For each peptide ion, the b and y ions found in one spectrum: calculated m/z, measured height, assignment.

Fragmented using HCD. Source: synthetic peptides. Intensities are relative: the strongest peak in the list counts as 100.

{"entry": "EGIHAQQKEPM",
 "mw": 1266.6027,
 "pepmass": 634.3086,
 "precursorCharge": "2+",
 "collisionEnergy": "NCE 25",
 "msms": [[150.058,4,"y1"],[247.111,100,"y2"],[376.154,4,"y3"],[437.214,5,"b4"],[446.735,1,"b8++"],[484.735,11,"y8++"],[504.249,3,"y4"],[508.251,4,"b5"],[511.257,14,"b9++"],[541.277,2,"y9++"],[559.783,9,"b10++"],[569.787,6,"y10++"],[632.307,2,"y5"],[636.310,4,"b6"],[760.366,2,"y6"],[764.369,4,"b7"],[831.403,4,"y7"],[892.464,8,"b8"],[968.462,2,"y8"],[1021.506,28,"b9"]]}

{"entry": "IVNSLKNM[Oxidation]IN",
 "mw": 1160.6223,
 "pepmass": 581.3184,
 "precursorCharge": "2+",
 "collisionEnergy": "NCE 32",
 "msms": [[133.061,66,"y1"],[213.160,90,"b2"],[246.145,11,"y2"],[327.203,20,"b3"],[414.235,10,"b4"],[458.750,18,"b8++"],[635.318,50,"y5"],[748.402,29,"y6"],[769.457,23,"b7"],[835.434,38,"y7"],[916.492,45,"b8"],[949.477,100,"y8"],[1029.576,8,"b9"],[1048.546,14,"y9"]]}

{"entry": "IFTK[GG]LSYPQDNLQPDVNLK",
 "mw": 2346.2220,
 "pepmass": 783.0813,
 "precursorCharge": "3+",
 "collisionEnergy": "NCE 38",
 "msms": [[147.113,15,"y1"],[260.197,13,"y2"],[261.160,20,"b2"],[343.198,5,"y6++"],[362.207,4,"b3"],[374.240,30,"y3"],[473.308,29,"y4"],[588.335,11,"y5"],[604.345,6,"b4"],[654.335,1,"b10++"],[685.388,100,"y6"],[690.859,3,"y12++"],[717.429,2,"b5"],[813.446,4,"y7"],[926.531,5,"y8"],[967.525,4,"b7"],[1155.600,5,"y10"],[1380.712,4,"y12"]]}

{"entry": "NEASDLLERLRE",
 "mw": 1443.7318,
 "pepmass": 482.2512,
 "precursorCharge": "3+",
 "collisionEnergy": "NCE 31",
 "msms": [[148.060,13,"y1"],[244.093,10,"b2"],[287.177,2,"y4++"],[304.162,1,"y2"],[315.130,2,"b3"],[351.698,3,"y5++"],[408.240,11,"y6++"],[464.782,31,"y7++"],[522.296,17,"y8++"],[565.812,61,"y9++"],[573.347,1,"y4"],[601.330,100,"y10++"],[665.852,17,"y11++"]]}

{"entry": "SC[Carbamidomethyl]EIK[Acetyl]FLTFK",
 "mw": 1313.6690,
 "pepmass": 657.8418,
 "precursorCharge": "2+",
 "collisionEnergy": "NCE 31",
 "msms": [[147.113,16,"y1"],[248.070,76,"b2"],[294.181,26,"y2"],[377.113,65,"b3"],[395.229,70,"y3"],[413.247,14,"y6++"],[469.789,4,"y7++"],[490.197,12,"b4"],[508.313,30,"y4"],[614.326,11,"y9++"],[655.381,67,"y5"],[660.302,6,"b5"],[807.371,3,"b6"],[825.487,96,"y6"],[938.571,72,"y7"],[1067.614,100,"y8"],[1227.644,2,"y9"]]}

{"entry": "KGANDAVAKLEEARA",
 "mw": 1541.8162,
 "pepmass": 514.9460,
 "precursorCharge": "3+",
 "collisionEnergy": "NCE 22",
 "msms": [[186.124,1,"b2"],[246.156,2,"y2"],[279.138,2,"b6++"],[317.193,39,"y3"],[328.672,3,"b7++"],[344.685,30,"y6++"],[408.732,20,"y7++"],[428.238,8,"b9++"],[444.251,21,"y8++"],[446.236,20,"y4"],[484.780,44,"b10++"],[486.231,16,"b5"],[493.785,6,"y9++"],[529.304,40,"y10++"],[549.301,18,"b11++"],[557.268,12,"b6"],[575.278,49,"y5"],[586.817,3,"y11++"],[613.822,26,"b12++"],[643.839,2,"y12++"],[656.336,20,"b7"],[679.357,6,"y13++"],[688.362,44,"y6"],[707.868,100,"y14++"],[727.373,29,"b8"],[816.457,6,"y7"],[855.468,14,"b9"],[887.495,4,"y8"]]}

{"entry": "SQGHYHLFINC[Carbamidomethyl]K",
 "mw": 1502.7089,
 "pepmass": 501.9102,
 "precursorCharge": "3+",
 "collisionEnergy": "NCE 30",
 "msms": [[147.113,10,"y1"],[216.098,35,"b2"],[307.143,34,"y2"],[355.654,22,"b6++"],[397.715,2,"y6++"],[410.178,5,"b4"],[412.196,14,"b7++"],[421.186,45,"y3"],[466.245,7,"y7++"],[485.730,10,"b8++"],[534.270,51,"y4"],[542.272,5,"b9++"],[547.776,15,"y8++"],[573.242,7,"b5"],[599.294,6,"b10++"],[616.306,13,"y9++"],[644.816,100,"y10++"],[681.339,81,"y5"],[708.846,2,"y11++"],[710.300,31,"b6"],[794.423,34,"y6"],[823.385,6,"b7"],[931.482,25,"y7"],[970.453,2,"b8"],[1094.545,15,"y8"]]}

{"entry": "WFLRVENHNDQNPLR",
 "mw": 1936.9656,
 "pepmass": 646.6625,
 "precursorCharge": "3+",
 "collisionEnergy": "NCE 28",
 "msms": [[175.119,45,"y1"],[385.256,27,"y3"],[497.247,45,"y8++"],[499.299,27,"y4"],[541.780,45,"b8++"],[554.268,45,"y9++"],[598.802,45,"b9++"],[627.357,55,"y5"],[656.315,73,"b10++"],[720.344,27,"b11++"],[742.384,91,"y6"],[746.374,18,"y12++"],[777.366,45,"b12++"],[802.916,82,"y13++"],[825.892,9,"b13++"],[831.451,73,"b6"],[856.427,100,"y7"],[876.450,64,"y14++"],[945.494,64,"b7"],[1082.553,9,"b8"],[1107.529,9,"y9"]]}

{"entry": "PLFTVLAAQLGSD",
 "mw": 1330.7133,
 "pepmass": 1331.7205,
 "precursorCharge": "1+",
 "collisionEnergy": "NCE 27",
 "msms": [[211.144,11,"b2"],[358.213,33,"b3"],[391.182,3,"y4"],[459.260,42,"b4"],[519.241,6,"y5"],[558.329,74,"b5"],[590.278,4,"y6"],[661.315,6,"y7"],[671.413,100,"b6"],[742.450,92,"b7"],[774.399,16,"y8"],[813.487,85,"b8"],[873.468,3,"y9"],[941.545,87,"b9"],[1054.630,57,"b10"],[1111.651,13,"b11"],[1198.683,6,"b12"]]}

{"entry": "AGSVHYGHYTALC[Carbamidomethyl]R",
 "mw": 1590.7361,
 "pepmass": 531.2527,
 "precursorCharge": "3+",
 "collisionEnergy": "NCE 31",
 "msms": [[129.066,10,"b2"],[175.119,10,"y1"],[216.098,14,"b3"],[315.166,2,"b4"],[335.150,8,"y2"],[392.195,5,"y6++"],[405.188,30,"b8++"],[448.234,19,"y3"],[452.225,9,"b5"],[460.724,13,"y7++"],[486.720,8,"b9++"],[489.235,10,"y8++"],[519.271,57,"y4"],[537.244,9,"b10++"],[570.766,28,"y9++"],[572.762,2,"b11++"],[615.289,6,"b6"],[620.318,100,"y5"],[639.296,67,"y10++"],[672.310,8,"b7"],[688.830,10,"y11++"],[732.346,14,"y12++"],[760.857,19,"y13++"],[783.382,50,"y6"],[809.369,25,"b8"],[920.441,5,"y7"],[977.462,19,"y8"],[1140.526,10,"y9"]]}

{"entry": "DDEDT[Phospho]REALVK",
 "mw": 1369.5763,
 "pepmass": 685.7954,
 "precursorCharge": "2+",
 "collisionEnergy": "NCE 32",
 "msms": [[147.113,100,"y1"],[231.061,10,"b2"],[246.181,61,"y2"],[359.265,12,"y3"],[360.104,9,"b3"],[430.302,17,"y4"],[506.666,12,"b8++"],[628.282,48,"y10++"],[896.460,10,"y7"],[941.288,18,"b7"],[1012.326,54,"b8"],[1125.410,74,"b9"],[1224.478,23,"b10"]]}

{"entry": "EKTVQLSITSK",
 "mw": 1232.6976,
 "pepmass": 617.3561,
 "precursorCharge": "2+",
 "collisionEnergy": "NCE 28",
 "msms": [[147.113,22,"y1"],[234.145,22,"y2"],[258.145,27,"b2"],[335.193,45,"y3"],[359.193,15,"b3"],[448.277,7,"y4"],[458.261,7,"b4"],[535.309,33,"y5"],[552.835,20,"y10++"],[648.393,36,"y6"],[776.451,45,"y7"],[875.520,39,"y8"],[899.520,7,"b8"],[976.567,100,"y9"]]}

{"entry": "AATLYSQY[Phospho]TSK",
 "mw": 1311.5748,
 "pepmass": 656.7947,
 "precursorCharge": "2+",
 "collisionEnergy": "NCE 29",
 "msms": [[143.081,8,"b2"],[147.113,5,"y1"],[234.145,4,"y2"],[244.129,29,"b3"],[335.193,16,"y3"],[357.213,7,"b4"],[478.692,8,"y7++"],[520.277,1,"b5"],[535.234,4,"y8++"],[578.222,11,"y4"],[585.758,6,"y9++"],[706.281,8,"y5"],[793.313,74,"y6"],[956.376,100,"y7"],[1069.460,23,"y8"],[1170.508,10,"y9"]]}